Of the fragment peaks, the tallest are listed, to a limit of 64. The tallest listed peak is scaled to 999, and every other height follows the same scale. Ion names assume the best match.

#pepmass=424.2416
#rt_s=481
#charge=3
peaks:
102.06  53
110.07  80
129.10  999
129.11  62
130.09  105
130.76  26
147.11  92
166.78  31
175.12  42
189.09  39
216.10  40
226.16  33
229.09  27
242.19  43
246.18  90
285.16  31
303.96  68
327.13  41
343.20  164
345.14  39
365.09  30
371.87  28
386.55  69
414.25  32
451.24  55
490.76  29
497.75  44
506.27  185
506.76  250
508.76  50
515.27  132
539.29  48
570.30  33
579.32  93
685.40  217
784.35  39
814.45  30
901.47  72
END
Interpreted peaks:
102.06: imm(E)
129.10: y1-H2O
129.11: imm(R)
130.09: y1-NH3
147.11: y1
216.10: int(QS)
242.19: b2
246.18: y2
327.13: int(QSE-H2O)
343.20: y6 2+
345.14: int(QSE)
386.55: y10 3+
451.24: y8 2+
506.27: y9-H2O 2+
506.76: y9-NH3 2+
515.27: y9 2+
539.29: int(PGREV)
579.32: y10 2+
685.40: y6
814.45: y7
901.47: y8
Assignment: LKQSEPGREVK (0.99)
Modified residues: none | Chemical formula: C54H95N17O18 | Calculated mass: 1269.7041 Da | Explained intensity: 81% | Bond coverage: 7 of 10 | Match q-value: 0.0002 | Source protein: Threonine--tRNA ligase 2, cytoplasmic (Tars3, Q8BLY2) | Residues: 105-115 | Species: Mus musculus | Precursor neutral mass: 1269.703 Da

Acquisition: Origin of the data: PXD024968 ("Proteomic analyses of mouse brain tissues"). Origin (species): Mus musculus. Protein digestion was performed with trypsin. Precursors were fragmented using HCD; instrument: Q Exactive HF.